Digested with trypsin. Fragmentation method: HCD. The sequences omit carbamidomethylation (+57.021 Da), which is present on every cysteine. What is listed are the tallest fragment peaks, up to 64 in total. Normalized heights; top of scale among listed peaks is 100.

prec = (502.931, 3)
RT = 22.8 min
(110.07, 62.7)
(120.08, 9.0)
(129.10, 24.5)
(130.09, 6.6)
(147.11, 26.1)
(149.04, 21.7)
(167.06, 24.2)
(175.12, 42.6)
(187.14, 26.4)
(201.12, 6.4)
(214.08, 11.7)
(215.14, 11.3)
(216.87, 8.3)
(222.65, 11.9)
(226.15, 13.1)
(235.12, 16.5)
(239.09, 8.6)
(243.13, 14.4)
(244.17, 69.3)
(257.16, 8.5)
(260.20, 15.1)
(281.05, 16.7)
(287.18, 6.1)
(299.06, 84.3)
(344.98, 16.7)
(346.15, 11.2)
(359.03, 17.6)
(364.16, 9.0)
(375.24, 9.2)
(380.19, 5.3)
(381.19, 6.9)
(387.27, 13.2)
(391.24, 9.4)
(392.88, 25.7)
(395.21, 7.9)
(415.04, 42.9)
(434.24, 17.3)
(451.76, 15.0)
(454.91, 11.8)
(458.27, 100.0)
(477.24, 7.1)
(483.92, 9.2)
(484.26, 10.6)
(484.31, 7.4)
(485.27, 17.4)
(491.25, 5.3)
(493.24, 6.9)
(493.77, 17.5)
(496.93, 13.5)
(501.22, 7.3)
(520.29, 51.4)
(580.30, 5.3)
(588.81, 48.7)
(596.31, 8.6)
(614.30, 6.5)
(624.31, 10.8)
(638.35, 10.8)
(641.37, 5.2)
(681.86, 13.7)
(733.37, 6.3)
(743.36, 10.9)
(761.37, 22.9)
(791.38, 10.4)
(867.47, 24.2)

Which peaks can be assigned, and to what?
175.12 -> y1, 222.65 -> y3²⁺, 287.18 -> y4²⁺, 395.21 -> y6²⁺, 451.76 -> y7²⁺, 520.29 -> y8²⁺, 588.81 -> y9²⁺, 638.35 -> y10²⁺, 681.86 -> y11²⁺, 454.91 -> y11³⁺, 483.92 -> y12³⁺, 580.30 -> y9-NH3²⁺, 214.08 -> b3-H2O, 496.93 -> p-H2O³⁺, 110.07 -> H immonium, 484.26 -> y12³⁺ iso1

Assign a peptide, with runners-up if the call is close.
1. GSSVHHLSEELRR	almost certain, 99%